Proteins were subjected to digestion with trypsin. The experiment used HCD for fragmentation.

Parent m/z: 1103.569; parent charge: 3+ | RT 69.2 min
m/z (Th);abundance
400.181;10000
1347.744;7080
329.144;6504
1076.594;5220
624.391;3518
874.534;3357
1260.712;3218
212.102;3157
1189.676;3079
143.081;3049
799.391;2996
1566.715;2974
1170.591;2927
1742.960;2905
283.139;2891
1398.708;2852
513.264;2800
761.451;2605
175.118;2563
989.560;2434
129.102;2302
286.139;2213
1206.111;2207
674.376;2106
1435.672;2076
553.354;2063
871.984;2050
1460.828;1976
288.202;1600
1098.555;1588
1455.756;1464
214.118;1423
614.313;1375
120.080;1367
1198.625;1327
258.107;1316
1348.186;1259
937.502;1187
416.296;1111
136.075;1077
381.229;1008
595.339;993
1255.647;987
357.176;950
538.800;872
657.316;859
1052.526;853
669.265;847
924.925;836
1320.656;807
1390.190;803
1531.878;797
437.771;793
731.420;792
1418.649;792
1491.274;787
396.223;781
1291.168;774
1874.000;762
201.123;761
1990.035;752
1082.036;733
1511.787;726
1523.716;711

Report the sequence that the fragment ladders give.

Given a precursor m/z of 1103.569 and a charge of 3+, the neutral mass equals 3307.685 Da.

y fragments, read from the C-terminus, starting with one water and one proton (19.018):
y1 175.118: +156.100 = R
y2 288.202: +113.084 = L/I
y3 416.296: +128.094 = K
y4 553.354: +137.058 = H
y5 624.391: +71.037 = A
y6 761.451: +137.060 = H
y7 874.534: +113.083 = L/I
y8 989.560: +115.026 = D
y9 1076.594: +87.034 = S
y10 1189.676: +113.082 = L/I
y11 1260.712: +71.036 = A
y12 1347.744: +87.032 = S
y13 1460.828: +113.084 = L/I
y14 1531.878: +71.050 = A
y16 1742.960: +211.082 = a gap (could be N + P, in either order)
y17 1874.000: +131.040 = M
What remains between the final y ion and the whole peptide (MH+)? 1434.69 = a gap, left open

b series, reading in from the N-terminus, initial value a proton (1.007):
b 143.081: +142.074 = possibly A + A
b 214.118: +71.037 = A
b 329.144: +115.026 = D
b 400.181: +71.037 = A
b 513.264: +113.083 = L/I
b 614.313: +101.049 = T
b 799.391: +185.078 = a gap (could be A + N, or G + Q, in either order)
b 1320.656: +521.265 = a gap, left open
b 1435.672: +115.016 = D
b 1566.715: +131.043 = M

Partial sequence: {142.074}ADALT{185.078}{521.265}DM{211.082}ALSALSDLHAHKLR. Read L as L or I.

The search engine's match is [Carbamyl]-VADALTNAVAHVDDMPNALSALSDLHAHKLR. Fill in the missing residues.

[Carbamyl]-V accounts for the 142.074 gap (calc. 142.074).
NA accounts for the 185.078 gap (calc. 185.080).
VAHVD accounts for the 521.265 gap (calc. 521.260).
PN accounts for the 211.082 gap (calc. 211.096).
Its calculated mass is 3307.673 Da, and the precursor gives 3307.685.

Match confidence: 0.99
Marked peaks:
143.081 → b1+
175.118 → y1+
201.123 → int LS
212.102 → int PN
214.118 → b2+
258.107 → int ADA
283.139 → int PNA
288.202 → y2+
329.144 → b3+
381.229 → y6++
396.223 → int PNAL
400.181 → b4+
416.296 → y3+
437.771 → y7++
513.264 → b5+
538.800 → y9++
553.354 → y4+
595.339 → y10++
614.313 → b6+
624.391 → y5+
674.376 → y12++
761.451 → y6+
799.391 → b8+
871.984 → y16++
874.534 → y7+
924.925 → b18++
937.502 → y17++
989.560 → y8+
1052.526 → y19++
1076.594 → y9+
1170.591 → y21++
1189.676 → y10+
1206.111 → y22++
1255.647 → y23++
1260.712 → y11+
1291.168 → y24++
1320.656 → b13+
1347.744 → y12+
1348.186 → y25++
1390.190 → y26-NH3++
1398.708 → y26++
1418.649 → b14-NH3+
1435.672 → b14+
1460.828 → y13+
1531.878 → y14+
1566.715 → b15+
1742.960 → y16+
1874.000 → y17+